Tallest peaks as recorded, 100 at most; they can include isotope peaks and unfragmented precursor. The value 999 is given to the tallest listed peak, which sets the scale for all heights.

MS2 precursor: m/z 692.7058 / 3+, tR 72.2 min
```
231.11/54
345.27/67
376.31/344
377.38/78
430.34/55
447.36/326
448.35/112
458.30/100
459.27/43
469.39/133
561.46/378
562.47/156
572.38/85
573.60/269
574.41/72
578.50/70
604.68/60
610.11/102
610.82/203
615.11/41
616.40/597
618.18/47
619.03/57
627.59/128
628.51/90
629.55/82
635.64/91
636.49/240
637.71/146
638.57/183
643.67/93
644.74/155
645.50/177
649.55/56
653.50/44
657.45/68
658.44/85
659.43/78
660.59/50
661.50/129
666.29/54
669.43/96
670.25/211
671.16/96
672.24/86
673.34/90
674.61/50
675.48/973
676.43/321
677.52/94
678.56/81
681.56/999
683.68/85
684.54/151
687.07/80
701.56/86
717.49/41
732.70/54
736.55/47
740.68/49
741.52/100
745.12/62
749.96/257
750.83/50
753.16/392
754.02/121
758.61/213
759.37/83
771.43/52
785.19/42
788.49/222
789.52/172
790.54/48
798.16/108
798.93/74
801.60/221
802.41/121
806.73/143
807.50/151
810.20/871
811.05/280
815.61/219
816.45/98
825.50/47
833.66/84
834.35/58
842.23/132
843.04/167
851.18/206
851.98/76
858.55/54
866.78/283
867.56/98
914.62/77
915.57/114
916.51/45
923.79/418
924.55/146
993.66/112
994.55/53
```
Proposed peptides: {"TENLNDDEK(+229.16)LNNAK(+229.16)": "99%"}
Chemical formula: C81[13C]8H148N22[15N]2O32; Mass error: +2.7 ppm; Explained intensity: 45%; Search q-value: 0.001; Protein's organism: Homo sapiens; Observed mass: 2075.096 Da; Order not fixed by the main ion series: T1-E2, D6-E8
Fragment ions:
231.11: b2
345.27: b3
376.31: y1
377.38: y1 isotope
447.36: y2
448.35: y2 isotope
458.30: b4
561.46: y3
562.47: y3 isotope
572.38: b5
573.60: y6^2+
616.40: y12^3+
657.45: y4-18
658.44: y4-17
675.48: y4
676.43: y4 isotope
701.56: b10^2+
753.16: y9^2+
758.61: b11^2+
788.49: y5
810.20: y10^2+
815.61: b12^2+
851.18: b13^2+
866.78: y11^2+
923.79: y12^2+

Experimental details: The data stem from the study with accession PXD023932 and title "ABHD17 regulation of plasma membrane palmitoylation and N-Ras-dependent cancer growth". Sample: Homo sapiens. The peptides result from digestion with trypsin. Spectra were acquired by CID fragmentation. Fragment masses are of low resolution, good to about 0.5 m/z.